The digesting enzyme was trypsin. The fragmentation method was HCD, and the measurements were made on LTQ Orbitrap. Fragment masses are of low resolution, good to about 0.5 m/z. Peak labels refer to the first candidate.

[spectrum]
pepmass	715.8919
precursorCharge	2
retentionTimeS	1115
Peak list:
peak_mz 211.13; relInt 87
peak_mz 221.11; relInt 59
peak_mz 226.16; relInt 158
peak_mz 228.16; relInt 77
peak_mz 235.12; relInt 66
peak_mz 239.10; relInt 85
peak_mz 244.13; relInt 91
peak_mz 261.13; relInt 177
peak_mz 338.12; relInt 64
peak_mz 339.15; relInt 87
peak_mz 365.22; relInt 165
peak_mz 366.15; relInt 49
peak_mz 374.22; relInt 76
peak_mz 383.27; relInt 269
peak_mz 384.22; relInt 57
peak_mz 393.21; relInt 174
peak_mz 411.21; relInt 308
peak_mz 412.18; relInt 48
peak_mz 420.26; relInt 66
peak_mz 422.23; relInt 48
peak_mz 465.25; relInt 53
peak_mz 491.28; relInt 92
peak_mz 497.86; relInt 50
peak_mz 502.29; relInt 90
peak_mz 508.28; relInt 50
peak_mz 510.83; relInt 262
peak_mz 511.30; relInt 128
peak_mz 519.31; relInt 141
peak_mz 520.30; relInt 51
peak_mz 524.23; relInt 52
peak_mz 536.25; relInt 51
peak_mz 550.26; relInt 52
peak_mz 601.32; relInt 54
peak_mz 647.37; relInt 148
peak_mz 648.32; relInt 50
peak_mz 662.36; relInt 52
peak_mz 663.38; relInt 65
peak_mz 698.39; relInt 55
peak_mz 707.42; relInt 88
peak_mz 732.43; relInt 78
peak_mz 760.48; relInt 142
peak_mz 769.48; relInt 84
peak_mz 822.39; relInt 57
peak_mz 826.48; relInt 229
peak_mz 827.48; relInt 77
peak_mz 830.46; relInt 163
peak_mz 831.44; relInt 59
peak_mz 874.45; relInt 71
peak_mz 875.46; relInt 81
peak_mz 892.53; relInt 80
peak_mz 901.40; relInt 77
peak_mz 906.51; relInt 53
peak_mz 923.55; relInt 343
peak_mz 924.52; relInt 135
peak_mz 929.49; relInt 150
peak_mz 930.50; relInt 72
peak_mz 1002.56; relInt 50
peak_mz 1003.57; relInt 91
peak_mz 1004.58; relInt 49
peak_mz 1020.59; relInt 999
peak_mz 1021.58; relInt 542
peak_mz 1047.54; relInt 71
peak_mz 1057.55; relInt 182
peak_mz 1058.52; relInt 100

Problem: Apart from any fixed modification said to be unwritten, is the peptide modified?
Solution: Nope.

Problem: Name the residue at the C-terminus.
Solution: K = lysine.

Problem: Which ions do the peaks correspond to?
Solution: 1020.59 -> y(10), 1021.58 -> y(10) iso1, 923.55 -> y(9), 411.21 -> b(4), 383.27 -> a(4), 510.83 -> y(10)++, 826.48 -> y(8), 1057.55 -> b(11), 261.13 -> y(2), 393.21 -> b(4)-H2O, 830.46 -> b(9), 929.49 -> b(10), 924.52 -> y(9) iso1, 1058.52 -> b(11) iso1, 1003.57 -> y(10)-NH3, 244.13 -> y(2)-NH3, 502.29 -> y(4), 769.48 -> y(7), 827.48 -> y(8) iso1, 374.22 -> y(3), 930.50 -> b(10) iso1, 831.44 -> b(9) iso1, 601.32 -> y(5), 906.51 -> y(9)-NH3, 662.36 -> b(7), 1002.56 -> y(10)-H2O, 508.28 -> b(5), 1004.58 -> y(10)-NH3 iso1, 412.18 -> b(4) iso1

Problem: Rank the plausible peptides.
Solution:
- TATHPPGPAVQLNK, probability 0.99

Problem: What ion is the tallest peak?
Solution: Assignment for m/z 1020.59: y(10), i.e. the last 10 residues (PPGPAVQLNK), charge 1+.

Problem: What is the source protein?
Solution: Ribosomal RNA processing protein 1 homolog B (RRP1B, Q14684), residues 663 to 676.

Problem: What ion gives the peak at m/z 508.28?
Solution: m/z 508.28 is labelled b(5), which refers to the first 5 residues (TATHP), charge 1+.

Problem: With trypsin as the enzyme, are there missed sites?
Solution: Missed sites: 0.